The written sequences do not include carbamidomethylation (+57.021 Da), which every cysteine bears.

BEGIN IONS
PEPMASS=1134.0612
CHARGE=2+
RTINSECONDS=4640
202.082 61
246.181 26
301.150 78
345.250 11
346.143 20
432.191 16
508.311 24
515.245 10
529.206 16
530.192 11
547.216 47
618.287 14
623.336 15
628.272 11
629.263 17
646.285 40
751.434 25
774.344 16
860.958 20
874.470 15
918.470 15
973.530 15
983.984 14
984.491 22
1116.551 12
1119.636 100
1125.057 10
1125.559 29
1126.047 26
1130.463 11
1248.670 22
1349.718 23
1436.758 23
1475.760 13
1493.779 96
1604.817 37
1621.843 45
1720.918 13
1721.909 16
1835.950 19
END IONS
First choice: SNVMDVQGSTEPSAIKDYVVK (prob. 99%)
Formula: C97H159N25O35S; Calculated monoisotopic mass: 2266.1151 Da; Share of listed intensity explained: 87%; Backbone bonds with an ion: 15 of 20; Measured neutral mass: 2266.108 Da; Stretches of unproven order: S1-N2, P12-I15, V20-K21
Peak assignments: {"202.082": "b2", "246.181": "y2", "301.150": "b3", "345.250": "y3", "346.143": "internal-VMD", "432.191": "b4", "508.311": "y4", "529.206": "b5-18", "530.192": "b5-17", "547.216": "b5", "618.287": "a6", "623.336": "y5", "628.272": "b6-18", "629.263": "b6-17", "646.285": "b6", "751.434": "y6", "774.344": "b7", "860.958": "y16^2+", "918.470": "y17^2+", "983.984": "y18^2+", "984.491": "y18^2+ isotope", "1119.636": "y10", "1125.057": "precursor-18^2+", "1248.670": "y11", "1349.718": "y12", "1436.758": "y13", "1475.760": "y14-18", "1493.779": "y14", "1604.817": "y15-17", "1621.843": "y15", "1720.918": "y16", "1721.909": "y16 isotope"}

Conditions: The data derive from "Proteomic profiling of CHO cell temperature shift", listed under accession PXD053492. Sample organism: Cricetulus griseus. Sample details: strain: CHO-K1 (monoclonal antibody producing); material: cells; medium: SFM-II; treatment: temperature shift to 31 °C. Proteins were digested with trypsin. Note that the data were acquired on Orbitrap Eclipse with HCD fragmentation.